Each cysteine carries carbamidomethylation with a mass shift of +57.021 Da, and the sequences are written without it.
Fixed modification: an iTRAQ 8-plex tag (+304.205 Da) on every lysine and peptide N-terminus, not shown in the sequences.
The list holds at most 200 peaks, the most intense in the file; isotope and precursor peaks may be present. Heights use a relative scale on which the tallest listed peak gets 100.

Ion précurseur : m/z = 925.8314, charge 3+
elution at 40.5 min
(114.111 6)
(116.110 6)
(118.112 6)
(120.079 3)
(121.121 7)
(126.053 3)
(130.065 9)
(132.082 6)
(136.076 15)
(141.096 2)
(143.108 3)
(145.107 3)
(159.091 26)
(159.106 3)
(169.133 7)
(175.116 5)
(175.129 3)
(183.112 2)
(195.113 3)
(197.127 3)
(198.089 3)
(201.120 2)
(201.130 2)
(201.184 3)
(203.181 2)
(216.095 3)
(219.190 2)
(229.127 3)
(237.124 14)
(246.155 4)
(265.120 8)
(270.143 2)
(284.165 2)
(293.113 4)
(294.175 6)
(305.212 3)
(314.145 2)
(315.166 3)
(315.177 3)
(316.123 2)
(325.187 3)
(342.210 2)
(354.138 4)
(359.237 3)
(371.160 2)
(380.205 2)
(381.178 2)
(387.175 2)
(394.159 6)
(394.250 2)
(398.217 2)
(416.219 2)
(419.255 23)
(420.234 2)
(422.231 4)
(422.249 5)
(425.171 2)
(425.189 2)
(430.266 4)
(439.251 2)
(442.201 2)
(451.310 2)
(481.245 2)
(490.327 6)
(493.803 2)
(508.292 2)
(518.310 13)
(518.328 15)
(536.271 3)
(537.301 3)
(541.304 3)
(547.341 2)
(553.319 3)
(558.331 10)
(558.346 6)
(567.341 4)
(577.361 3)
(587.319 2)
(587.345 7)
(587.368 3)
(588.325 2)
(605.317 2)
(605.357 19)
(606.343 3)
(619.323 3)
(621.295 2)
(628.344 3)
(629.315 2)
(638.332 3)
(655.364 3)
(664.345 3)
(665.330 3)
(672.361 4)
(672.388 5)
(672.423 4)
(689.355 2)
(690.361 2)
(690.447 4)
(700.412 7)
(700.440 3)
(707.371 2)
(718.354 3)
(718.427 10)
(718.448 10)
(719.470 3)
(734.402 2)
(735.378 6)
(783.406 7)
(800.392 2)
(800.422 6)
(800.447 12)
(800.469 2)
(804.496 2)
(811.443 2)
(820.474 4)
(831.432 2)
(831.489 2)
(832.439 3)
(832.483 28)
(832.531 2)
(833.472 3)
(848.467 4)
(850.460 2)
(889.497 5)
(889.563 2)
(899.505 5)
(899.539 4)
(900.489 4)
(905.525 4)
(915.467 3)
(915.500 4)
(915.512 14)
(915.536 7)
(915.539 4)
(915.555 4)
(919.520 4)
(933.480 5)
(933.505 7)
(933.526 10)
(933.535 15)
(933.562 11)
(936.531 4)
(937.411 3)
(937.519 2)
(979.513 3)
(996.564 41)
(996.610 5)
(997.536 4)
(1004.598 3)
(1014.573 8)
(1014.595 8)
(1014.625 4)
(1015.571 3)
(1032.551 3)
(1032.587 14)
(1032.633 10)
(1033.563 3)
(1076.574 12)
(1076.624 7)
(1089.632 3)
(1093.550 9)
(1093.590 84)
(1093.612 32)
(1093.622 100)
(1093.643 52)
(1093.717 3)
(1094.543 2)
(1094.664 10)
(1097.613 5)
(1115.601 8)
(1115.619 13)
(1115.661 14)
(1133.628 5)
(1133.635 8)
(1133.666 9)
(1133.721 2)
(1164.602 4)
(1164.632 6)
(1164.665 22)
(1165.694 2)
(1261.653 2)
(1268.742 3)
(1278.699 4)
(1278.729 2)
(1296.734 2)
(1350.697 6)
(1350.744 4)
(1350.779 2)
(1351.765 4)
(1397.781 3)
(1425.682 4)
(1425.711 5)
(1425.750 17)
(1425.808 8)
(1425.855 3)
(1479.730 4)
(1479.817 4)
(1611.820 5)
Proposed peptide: NVSINTVTYEWAPPVQNQALAR
Confidence: 0.99
Mods: only the fixed ones; Chemical formula: C117[13C]7H195N34[15N]O37; Theoretical neutral mass: 2774.4658 Da; Precursor mass error: +2.4 ppm; Matched intensity: 37%; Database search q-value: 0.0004; Protein match: Testin (TES, A0M8S5); Protein positions: 103-124; Organism: Felis catus; Observed mass: 2774.472 Da
Assigned peaks: 114.11 -> reporter, 116.11 -> reporter, 118.11 -> reporter, 121.12 -> reporter, 136.08 -> immonium Y, 159.09 -> immonium W, 175.12 -> y(1), 229.13 -> y(2)-NH3, 246.16 -> y(2), 305.21 -> whole tag, 314.15 -> int(NQA), 315.17 -> int(SIN), 325.19 -> int(PVQ), 342.21 -> y(3)-NH3, 359.24 -> y(3), 394.16 -> int(TYE), 419.26 -> b(1), 442.20 -> int(QNQA), 490.33 -> a(2), 518.33 -> b(2), 541.30 -> y(5)-NH3, 558.33 -> y(5), 577.36 -> a(3), 587.35 -> b(3)-H2O, 588.33 -> b(3)-NH3, 605.36 -> b(3), 655.36 -> y(6)-NH3, 664.35 -> int(PPVQNQ), 672.39 -> y(6), 690.45 -> a(4), 700.44 -> b(4)-H2O, 718.45 -> b(4), 783.41 -> y(7)-NH3, 800.45 -> y(7), 832.48 -> b(5), 899.51 -> y(8), 915.51 -> b(6)-H2O, 933.54 -> b(6), 979.51 -> y(9)-NH3, 996.56 -> y(9), 1004.60 -> a(7), 1014.60 -> b(7)-H2O, 1032.59 -> b(7), 1076.57 -> y(10)-NH3, 1093.61 -> y(10), 1115.62 -> b(8)-H2O, 1133.64 -> b(8), 1164.63 -> y(11), 1278.70 -> b(9)-H2O, 1296.73 -> b(9), 1350.74 -> y(12), 1425.75 -> b(10), 1611.82 -> b(11)

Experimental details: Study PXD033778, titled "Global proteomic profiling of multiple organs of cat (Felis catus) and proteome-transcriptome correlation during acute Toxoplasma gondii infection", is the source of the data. Species of origin: Felis catus. The sample: time: 7 days post-infection. For digestion, trypsin was used. Note that the instrument was TripleTOF 5600.